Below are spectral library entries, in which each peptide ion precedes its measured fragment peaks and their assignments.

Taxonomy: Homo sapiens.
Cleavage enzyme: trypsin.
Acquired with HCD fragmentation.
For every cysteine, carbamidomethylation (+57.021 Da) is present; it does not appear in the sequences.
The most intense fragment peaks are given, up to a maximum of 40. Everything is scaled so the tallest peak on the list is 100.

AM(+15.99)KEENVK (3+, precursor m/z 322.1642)
127.087 9%
129.102 100% [y1-18]
130.086 45% [y1-17]
138.055 35%
139.087 8%
147.113 67% [y1]
155.082 8% [b2-64]
175.119 9%
186.124 12%
195.113 7%
202.053 6%
212.139 18%
219.080 7% [b2]
240.134 10%
244.165 12%
246.181 32% [y2]
276.138 10% [internal M(+15.99)K]
286.483 7%
287.634 8%
300.831 10% [precursor-64(3+)]
343.197 9% [y3-17]
355.125 10% [internal EEN-18]
360.224 14% [y3]
365.192 13% [y6-17(2+)]
373.135 11% [internal EEN]
373.706 13% [y6(2+)]
378.698 7%
400.218 8%
406.709 9%
415.224 18% [y7-64(2+)]
447.223 10% [y7(2+)]
471.256 11% [y4-18]
484.204 7%
489.266 16% [y4]
567.241 7%
582.289 7%
600.299 21% [y5-18]
618.309 48% [y5]
746.403 7% [y6]
756.388 7%
How sure: 99%